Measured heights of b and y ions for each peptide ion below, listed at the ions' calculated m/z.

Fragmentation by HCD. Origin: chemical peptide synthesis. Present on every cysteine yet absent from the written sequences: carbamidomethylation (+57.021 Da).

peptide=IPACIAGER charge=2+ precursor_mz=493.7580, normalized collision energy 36
175.119	15	y1
211.144	9	b2
282.181	2	b3
353.171	3	y6++
361.183	12	y3
432.220	40	y4
437.216	46	y8++
442.212	6	b4
545.304	34	y5
705.335	78	y6
776.372	100	y7
873.425	43	y8

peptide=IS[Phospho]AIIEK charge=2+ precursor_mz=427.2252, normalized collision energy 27
147.113	41	y1
251.665	4	y4++
276.155	68	y2
281.090	16	b2
352.127	18	b3
389.239	100	y3
465.211	11	b4
502.324	34	y4
573.361	58	y5
578.295	2	b5
740.359	87	y6

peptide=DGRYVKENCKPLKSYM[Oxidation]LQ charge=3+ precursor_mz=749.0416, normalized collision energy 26
147.076	82	y1
260.160	18	y2
591.289	9	b5
625.801	100	b10++
719.383	18	b6
919.965	9	b15++
962.469	9	b8
993.482	9	b16++
995.523	45	y8
1050.024	9	b17++

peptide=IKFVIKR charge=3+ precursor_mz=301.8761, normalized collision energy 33
175.119	98	y1
242.186	13	b2
258.187	3	y4++
303.214	43	y2
331.721	6	y5++
389.255	6	b3
395.769	3	y6++
416.298	72	y3
488.323	3	b4
515.366	100	y4
662.435	100	y5

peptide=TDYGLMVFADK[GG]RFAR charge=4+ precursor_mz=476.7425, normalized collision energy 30
175.119	5	y1
217.082	5	b2
375.537	4	y8+++
396.235	32	y5++
437.167	7	b4
453.749	9	y6++
489.267	30	y7++
550.251	13	b5
562.802	100	y8++
563.296	64	y13+++
612.336	53	y9++
677.856	20	y10++
681.291	6	b6
734.398	5	y11++
762.909	14	y12++

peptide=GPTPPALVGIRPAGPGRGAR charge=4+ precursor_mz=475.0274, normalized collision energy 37
155.081	16	b2
175.119	4	y1
256.129	6	b3
303.178	2	y3
388.895	2	y12+++
419.736	5	y9++
421.918	4	y13+++
459.613	9	y14+++
483.292	22	y15+++
515.643	100	y16+++
547.994	13	y17+++
554.328	5	y11++
582.839	9	y12++
632.373	12	y13++
688.915	12	y14++
724.434	18	y15++
772.960	25	y16++
838.464	3	y9

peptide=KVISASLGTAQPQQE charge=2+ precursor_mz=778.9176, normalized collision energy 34
148.060	10	y1
228.171	2	b2
276.119	41	y2
341.255	11	b3
404.178	6	y3
428.287	5	b4
499.324	12	b5
501.230	100	y4
586.356	8	b6
629.289	3	y5
699.440	17	b7
756.461	7	b8
857.509	10	b9
928.546	17	b10
1056.605	37	b11
1281.716	5	b13

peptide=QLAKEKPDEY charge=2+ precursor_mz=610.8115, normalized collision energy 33
182.081	33	y1
242.150	39	b2
311.124	10	y2
313.187	18	b3
426.151	7	y3
441.282	2	b4
454.722	16	y7++
455.753	5	b8++
490.240	23	y8++
520.275	31	b9++
523.203	98	y4
546.782	19	y9++
570.325	10	b5
651.298	39	y5
698.420	4	b6
780.341	38	y6
908.436	39	y7
910.499	5	b8
979.473	100	y8
1039.542	2	b9
1092.557	8	y9

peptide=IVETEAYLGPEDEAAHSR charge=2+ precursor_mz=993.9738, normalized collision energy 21
175.119	2	y1
262.151	9	y2
399.210	6	y3
443.250	3	b4
470.247	4	y4
541.284	5	y5
572.293	5	b5
643.330	15	b6
670.327	5	y6
785.354	4	y7
806.393	25	b7
823.376	14	y15++
887.898	12	y16++
919.477	29	b8
976.499	21	b9
1011.449	38	y9
1068.470	100	y10
1181.555	30	y11
1344.618	20	y12
1415.655	11	y13
1725.797	4	b16

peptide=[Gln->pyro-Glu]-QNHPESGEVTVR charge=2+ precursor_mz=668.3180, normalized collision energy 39
175.119	20	y1
226.082	2	b2
274.187	3	y2
363.141	41	b3
375.235	5	y3
460.194	2	b4
474.303	12	y4
487.251	6	y9++
555.781	1	y10++
589.237	4	b5
603.346	2	y5
660.367	9	y6
733.290	1	b7
747.400	32	y7
862.333	7	b8
876.442	22	y8
961.401	2	b9
973.495	100	y9

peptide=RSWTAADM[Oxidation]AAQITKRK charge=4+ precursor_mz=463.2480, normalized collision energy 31
147.113	24	y1
244.140	7	b2
266.137	2	b4++
303.214	7	y2
337.174	2	b6++
387.253	7	y6++
393.217	10	y10+++
416.896	7	y11+++
422.772	26	y7++
430.220	24	b3
431.309	7	y3
458.290	69	y8++
531.267	74	b4
531.808	60	y9++
532.357	12	y4
565.294	7	y15+++
589.322	98	y10++
602.305	100	b5
624.840	90	y11++
660.359	29	y12++
673.342	19	b6
710.882	2	y13++
773.499	19	y6
788.369	12	b7
844.536	14	y7
915.573	10	y8